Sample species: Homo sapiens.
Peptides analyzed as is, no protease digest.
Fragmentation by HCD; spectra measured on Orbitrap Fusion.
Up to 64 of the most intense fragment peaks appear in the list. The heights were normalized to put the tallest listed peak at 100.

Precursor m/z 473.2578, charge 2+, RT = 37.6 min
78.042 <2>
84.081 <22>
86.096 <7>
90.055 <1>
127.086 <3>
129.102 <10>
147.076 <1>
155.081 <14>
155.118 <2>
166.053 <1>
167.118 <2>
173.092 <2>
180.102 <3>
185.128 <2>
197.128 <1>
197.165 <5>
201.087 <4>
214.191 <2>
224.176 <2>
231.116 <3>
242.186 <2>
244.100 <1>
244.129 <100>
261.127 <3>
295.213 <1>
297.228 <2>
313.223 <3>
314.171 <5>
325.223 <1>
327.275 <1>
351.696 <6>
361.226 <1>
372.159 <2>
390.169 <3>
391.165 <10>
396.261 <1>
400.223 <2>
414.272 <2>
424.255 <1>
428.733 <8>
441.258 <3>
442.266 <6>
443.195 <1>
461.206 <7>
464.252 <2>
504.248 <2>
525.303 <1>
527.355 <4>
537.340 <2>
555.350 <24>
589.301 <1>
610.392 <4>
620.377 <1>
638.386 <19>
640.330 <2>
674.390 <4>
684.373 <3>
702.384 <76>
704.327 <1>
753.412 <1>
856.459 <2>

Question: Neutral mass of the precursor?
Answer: 944.501 Da, where the mass equals 2 times (m/z − 1.00728).

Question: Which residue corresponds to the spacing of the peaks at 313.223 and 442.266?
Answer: The interval measures 129.043 and matches glutamate (E), residue mass 129.043.

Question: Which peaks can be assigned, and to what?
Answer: 90.055 [y1+ +A], 147.076 [y2+ +G], 244.129 [y3+ +P], 391.165 [y4+ +M[Oxidation]], 504.248 [y5+ +L], 704.327 [y7+ +AE], 242.186 [b2+ +KI], 313.223 [b3+ +A], 442.266 [b4+ +E], 555.350 [b5+ +L], 702.384 [b6+ +M[Oxidation]], 351.696 [b6++], 400.223 [b7++ +P], 856.459 [b8+ +G], 428.733 [b8++], 640.330 [y7-CH4SO+], 753.412 [y8-CH4SO+], 224.176 [b2-H2O+], 295.213 [b3-H2O+], 424.255 [b4-H2O+], 537.340 [b5-H2O+], 638.386 [b6-CH4SO+], 684.373 [b6-H2O+], 214.191 [a2+], 414.272 [a4+], 527.355 [a5+], 674.390 [a6+], 441.258 [precursor-CH4SO++], 464.252 [precursor-H2O++], 127.086 [PG-CO internal], 155.081 [PG internal], 173.092 [AE-CO internal], 185.128 [IA internal], 201.087 [AE internal], 261.127 [LM[Oxidation] internal], 314.171 [IAE internal], 372.159 [ELM[Oxidation]-H2O internal], 390.169 [ELM[Oxidation] internal], 461.206 [AELM[Oxidation] internal], 84.081 [immonium K-NH3], 86.096 [immonium L/I]

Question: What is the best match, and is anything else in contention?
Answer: KIAELM[Oxidation]PGA (prob. 0.99)